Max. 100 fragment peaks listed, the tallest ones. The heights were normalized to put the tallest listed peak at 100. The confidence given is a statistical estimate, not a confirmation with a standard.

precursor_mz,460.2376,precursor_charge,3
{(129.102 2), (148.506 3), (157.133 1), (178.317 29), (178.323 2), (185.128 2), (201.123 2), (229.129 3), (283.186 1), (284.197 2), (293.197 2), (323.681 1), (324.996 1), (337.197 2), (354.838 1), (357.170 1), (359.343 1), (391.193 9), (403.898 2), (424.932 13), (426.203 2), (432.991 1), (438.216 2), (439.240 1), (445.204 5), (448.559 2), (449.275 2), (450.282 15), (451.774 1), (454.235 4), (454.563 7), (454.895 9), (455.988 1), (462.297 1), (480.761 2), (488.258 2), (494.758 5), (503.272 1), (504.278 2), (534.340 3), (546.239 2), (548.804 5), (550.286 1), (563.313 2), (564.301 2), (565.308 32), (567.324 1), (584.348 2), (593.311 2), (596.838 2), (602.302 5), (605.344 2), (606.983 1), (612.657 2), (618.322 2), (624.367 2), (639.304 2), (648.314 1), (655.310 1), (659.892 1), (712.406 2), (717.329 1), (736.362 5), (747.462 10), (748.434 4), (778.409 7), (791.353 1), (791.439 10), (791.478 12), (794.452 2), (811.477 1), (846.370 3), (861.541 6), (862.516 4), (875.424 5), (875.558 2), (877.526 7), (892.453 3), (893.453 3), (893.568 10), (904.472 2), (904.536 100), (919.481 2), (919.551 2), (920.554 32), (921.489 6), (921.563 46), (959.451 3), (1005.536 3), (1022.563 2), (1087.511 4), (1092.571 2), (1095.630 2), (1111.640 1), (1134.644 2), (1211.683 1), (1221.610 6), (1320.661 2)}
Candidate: KFQLEDNLSER
Assignment confidence: 0.99
Other candidates: none
Molecular formula: C59H95N17O21
Theoretical neutral mass: 1377.6888 Da
Mass error: +1.5 ppm
Share of listed intensity explained: 17%
Cleavages seen: 9 of 10
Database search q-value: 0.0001
Order not fixed by the main ion series: K1-F2
Assignments:
m/z 391.19: y3
m/z 454.90: prec-NH3^3+ M+1
m/z 454.56: prec-NH3^3+
m/z 778.41: c6
m/z 1221.61: c10
m/z 494.76: b8^2+
m/z 602.30: z5
m/z 875.42: b7
m/z 454.24: prec-H2O^3+
m/z 1087.51: z9
m/z 1005.54: c8
m/z 893.45: c7 M+1
m/z 846.37: z7
m/z 959.45: z8
m/z 892.45: c7
m/z 534.34: c4
m/z 293.20: c2
m/z 488.26: z4
m/z 618.32: y5
m/z 1092.57: c9
m/z 438.22: b7^2+
m/z 504.28: y4
m/z 717.33: z6
m/z 323.68: b5^2+
m/z 503.27: c8^2+

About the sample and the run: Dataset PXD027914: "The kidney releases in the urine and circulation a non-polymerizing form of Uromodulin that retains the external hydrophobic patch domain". Conditions of this sample: organism: Homo sapiens; method: Orbitrap Fusion Lumos, trypsin digest, EThcD. Cleaved with trypsin. The peptide ions were fragmented by EThcD.